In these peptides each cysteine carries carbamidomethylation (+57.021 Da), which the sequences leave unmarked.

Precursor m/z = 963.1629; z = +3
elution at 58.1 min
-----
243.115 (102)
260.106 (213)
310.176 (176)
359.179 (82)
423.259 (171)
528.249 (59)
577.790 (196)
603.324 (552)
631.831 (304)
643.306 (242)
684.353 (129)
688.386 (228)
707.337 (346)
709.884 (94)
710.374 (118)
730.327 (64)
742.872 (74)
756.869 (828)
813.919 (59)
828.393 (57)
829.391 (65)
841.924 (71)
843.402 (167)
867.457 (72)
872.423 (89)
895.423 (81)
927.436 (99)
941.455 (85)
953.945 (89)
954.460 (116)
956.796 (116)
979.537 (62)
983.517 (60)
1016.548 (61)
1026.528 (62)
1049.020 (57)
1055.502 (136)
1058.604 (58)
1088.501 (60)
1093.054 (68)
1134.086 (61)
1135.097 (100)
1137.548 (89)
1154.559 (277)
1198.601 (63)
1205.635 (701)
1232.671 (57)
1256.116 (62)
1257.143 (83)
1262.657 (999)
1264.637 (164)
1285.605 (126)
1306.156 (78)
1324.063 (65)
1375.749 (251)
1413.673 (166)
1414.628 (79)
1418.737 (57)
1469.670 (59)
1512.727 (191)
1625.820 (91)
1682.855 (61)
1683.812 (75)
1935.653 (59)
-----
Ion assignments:
1262.66: y11
1205.64: y10
603.32: y10^2
631.83: y11^2
1154.56: b10
1375.75: y12
688.39: y12^2
260.11: internal-MQ
1512.73: b13
310.18: y2
423.26: y3
1413.67: b12
1055.50: b9
684.35: b6
1285.61: b11
927.44: b8
1625.82: b14
1137.55: b10-17
867.46: y15^2
979.54: y8
1682.86: b15
Top candidate: LINEDVNEQVMQVLGPEDLQSIIYK [99%]
PTMs: none
Molecular formula: C127H207N31O43S
Calculated mass: 2886.4685 Da
Precursor mass error: -0.6 ppm
Intensity explained: 52%
Order taken from the database: L1-V6, N7-E8, P16-E17, D18-I22, Y24-K25

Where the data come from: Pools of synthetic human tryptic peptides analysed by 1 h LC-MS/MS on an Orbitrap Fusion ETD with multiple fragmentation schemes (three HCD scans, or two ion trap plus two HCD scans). Conditions of this sample: run type: standard. Ion dissociation was performed by HCD. No biological sample was used; the peptides were synthesised.